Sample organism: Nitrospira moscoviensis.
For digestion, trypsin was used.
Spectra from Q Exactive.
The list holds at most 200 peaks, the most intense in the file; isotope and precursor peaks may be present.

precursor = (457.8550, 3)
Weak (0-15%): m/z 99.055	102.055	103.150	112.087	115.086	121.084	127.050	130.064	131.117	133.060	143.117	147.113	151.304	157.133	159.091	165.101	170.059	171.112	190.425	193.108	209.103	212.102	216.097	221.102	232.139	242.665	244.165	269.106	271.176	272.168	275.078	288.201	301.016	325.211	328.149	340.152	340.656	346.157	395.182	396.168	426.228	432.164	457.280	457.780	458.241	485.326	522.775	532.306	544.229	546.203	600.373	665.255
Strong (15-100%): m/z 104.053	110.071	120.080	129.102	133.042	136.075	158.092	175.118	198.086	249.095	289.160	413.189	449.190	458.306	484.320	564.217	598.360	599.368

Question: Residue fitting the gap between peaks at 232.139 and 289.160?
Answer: The difference is 57.021, which corresponds to glycine (G), residue mass 57.021.

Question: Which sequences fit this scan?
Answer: FQHMYTDC[+57.0215]GGR, probability 0.99

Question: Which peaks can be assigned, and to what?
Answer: 104.053 (imm(M)), 110.071 (imm(H)), 112.087 (imm(R-NH3)), 120.080 (imm(F)), 121.084 (imm(F) isotope), 133.042 (imm(C(cam))), 136.075 (imm(Y)), 158.092 (y1-NH3), 175.118 (y1), 232.139 (y2), 269.106 (HM internal), 275.078 (C[+57.0215]GG internal), 289.160 (y3), 395.182 (b3-H2O), 396.168 (b3-NH3), 413.189 (b3), 432.164 (y4-NH3), 449.190 (y4), 544.229 (b4), 546.203 (y5-H2O), 564.217 (y5)

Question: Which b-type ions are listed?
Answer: b3 and b4.

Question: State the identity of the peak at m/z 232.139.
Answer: The signal at m/z 232.139 corresponds to y2, namely the last 2 residues (GR), charge 1+.

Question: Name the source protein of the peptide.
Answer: Fibronectin type-III domain-containing protein (NITMOv2_3374, A0A0K2GFN6), residues 618 to 628.

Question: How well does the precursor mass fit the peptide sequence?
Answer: Using the theoretical m/z of 457.8571, one obtains an error of -4.7 ppm.